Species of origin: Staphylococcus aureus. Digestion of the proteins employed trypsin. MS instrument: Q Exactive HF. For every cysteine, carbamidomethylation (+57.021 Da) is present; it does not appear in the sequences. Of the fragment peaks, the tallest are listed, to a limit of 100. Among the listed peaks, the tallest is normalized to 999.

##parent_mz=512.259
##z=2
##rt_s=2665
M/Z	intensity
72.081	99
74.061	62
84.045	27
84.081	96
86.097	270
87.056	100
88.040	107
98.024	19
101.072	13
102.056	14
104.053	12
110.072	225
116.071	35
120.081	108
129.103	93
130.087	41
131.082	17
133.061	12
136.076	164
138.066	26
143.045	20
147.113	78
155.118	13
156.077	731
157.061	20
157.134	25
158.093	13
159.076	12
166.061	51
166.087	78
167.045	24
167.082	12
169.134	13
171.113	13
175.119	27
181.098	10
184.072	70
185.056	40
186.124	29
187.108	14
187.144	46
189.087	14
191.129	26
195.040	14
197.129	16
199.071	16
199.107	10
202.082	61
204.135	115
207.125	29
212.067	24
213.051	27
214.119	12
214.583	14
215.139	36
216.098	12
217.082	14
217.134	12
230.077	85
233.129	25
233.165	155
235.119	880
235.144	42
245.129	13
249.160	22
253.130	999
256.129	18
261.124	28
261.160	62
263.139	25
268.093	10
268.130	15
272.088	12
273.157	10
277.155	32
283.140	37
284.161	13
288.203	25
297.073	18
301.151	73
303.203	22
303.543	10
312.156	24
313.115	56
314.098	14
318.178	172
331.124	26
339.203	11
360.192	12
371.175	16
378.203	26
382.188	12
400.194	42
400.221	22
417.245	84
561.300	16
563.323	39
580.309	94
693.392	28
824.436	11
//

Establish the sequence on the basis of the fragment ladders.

Precursor record: m/z 512.259 | charge 2+ | neutral mass 1022.503 Da.

y-ion series, C-terminus onward, starting at 19.018 (water plus a proton):
y1 147.113: +128.095 = K
y2 204.135: +57.022 = G
y3 318.178: +114.043 = N
y4 417.245: +99.067 = V
y5 580.309: +163.064 = Y
y6 693.392: +113.083 = L/I
Intact peptide (MH+) less the final y ion: 330.12 = an unread stretch

We read the b series from the N-terminus, starting from a proton (1.007):
b2 230.077: +229.070 = a gap that may be D + N (this step gives no order)
b3 331.124: +101.047 = T

From these steps alone: [229.070]TLYVNGK. Read L as L or I.

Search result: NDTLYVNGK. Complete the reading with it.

229.070 = ND (calculated 229.070)
Total: 1022.503 Da calculated, 1022.503 Da from the precursor.

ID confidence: confident, 99%
Identified fragments:
imm(V) 72.081
imm(T) 74.061
imm(K-NH3) 84.081
imm(L/I) 86.097
a1 87.056
imm(D) 88.040
y1-H2O 129.103
y1-NH3 130.087
imm(Y) 136.076
y1 147.113
y2-H2O 186.124
y2-NH3 187.108
a2 202.082
y2 204.135
b2-H2O 212.067
b2-NH3 213.051
b2 230.077
y3-NH3 301.151
b3-H2O 313.115
b3-NH3 314.098
y3 318.178
b3 331.124
int(TLY-H2O) 360.192
int(TLY) 378.203
y4-NH3 400.221
y4 417.245
y5 580.309
y6 693.392